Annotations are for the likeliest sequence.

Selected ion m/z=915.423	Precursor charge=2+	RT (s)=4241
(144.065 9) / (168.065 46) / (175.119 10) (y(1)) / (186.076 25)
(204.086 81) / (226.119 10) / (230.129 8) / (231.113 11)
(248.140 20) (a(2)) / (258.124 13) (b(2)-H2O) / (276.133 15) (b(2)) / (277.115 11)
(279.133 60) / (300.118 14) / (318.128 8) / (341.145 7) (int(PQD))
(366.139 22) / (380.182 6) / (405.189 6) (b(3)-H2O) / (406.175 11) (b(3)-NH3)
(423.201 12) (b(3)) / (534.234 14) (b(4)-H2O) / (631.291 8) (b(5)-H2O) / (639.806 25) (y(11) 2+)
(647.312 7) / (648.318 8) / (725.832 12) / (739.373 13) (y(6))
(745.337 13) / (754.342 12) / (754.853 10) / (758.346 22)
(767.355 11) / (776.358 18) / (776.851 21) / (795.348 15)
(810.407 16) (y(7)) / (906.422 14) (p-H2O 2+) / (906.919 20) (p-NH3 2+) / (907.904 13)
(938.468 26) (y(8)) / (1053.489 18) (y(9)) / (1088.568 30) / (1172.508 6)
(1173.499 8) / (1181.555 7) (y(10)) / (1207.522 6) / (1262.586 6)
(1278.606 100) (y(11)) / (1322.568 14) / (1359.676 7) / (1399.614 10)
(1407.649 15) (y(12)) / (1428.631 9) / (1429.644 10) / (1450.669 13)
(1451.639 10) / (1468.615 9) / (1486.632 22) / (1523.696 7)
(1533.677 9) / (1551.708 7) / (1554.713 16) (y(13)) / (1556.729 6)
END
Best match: QFFEPQDQASTNYVR (confidence 0.99)
Chemical formula: C81H116N22O27 | Intensity explained: 37% | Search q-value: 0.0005 | Species: Rattus norvegicus | Measured neutral mass: 1828.831 Da

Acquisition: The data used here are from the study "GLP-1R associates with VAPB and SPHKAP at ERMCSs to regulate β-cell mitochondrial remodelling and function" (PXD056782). The sample under study is from Rattus norvegicus. Sample conditions: material: beta cell line (insulinoma cells); extract: anti-FLAG co-immunoprecipitate, on-bead tryptic digest. Digested with trypsin. The measurements used Q Exactive as the mass spectrometer and HCD for fragmentation.